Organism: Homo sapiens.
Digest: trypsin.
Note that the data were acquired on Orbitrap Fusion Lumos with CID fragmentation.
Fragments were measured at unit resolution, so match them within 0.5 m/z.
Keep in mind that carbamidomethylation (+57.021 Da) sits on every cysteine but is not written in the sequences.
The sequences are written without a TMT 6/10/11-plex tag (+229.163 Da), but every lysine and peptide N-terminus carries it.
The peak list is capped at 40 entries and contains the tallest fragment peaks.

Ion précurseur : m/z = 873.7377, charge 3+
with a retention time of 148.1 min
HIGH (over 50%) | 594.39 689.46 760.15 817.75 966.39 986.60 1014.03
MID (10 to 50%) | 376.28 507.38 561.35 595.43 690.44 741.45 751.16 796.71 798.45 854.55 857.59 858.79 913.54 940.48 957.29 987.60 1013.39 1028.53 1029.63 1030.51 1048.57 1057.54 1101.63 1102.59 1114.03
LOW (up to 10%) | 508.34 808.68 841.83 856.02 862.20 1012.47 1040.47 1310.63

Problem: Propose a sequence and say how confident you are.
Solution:
* MSIQPAEDPDDYDDGFSMK [99%]

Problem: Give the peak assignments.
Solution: 689.46 b4, 594.39 y3, 966.39 y15++, 760.15 y11++, 986.60 b7, 817.75 y12++, 987.60 b7 M+1, 690.44 b4 M+1, 1101.63 b8, 376.28 y1, 507.38 y2, 1102.59 b8 M+1, 595.43 y3 M+1, 1028.53 y7, 1013.39 b16++, 561.35 b3, 796.71 b12++, 1029.63 y7 M+1, 798.45 y5, 857.59 b6, 913.54 y6, 741.45 y4, 508.34 y2 M+1

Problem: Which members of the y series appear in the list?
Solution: y1, y2, y3, y4, y5, y6, y7, y11, y12 and y15.

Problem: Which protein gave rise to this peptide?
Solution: SWI/SNF-related matrix-associated actin-dependent regulator of chromatin subfamily E member 1 (SMARCE1, Q969G3), residues 171 to 189.

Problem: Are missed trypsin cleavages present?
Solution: There are none.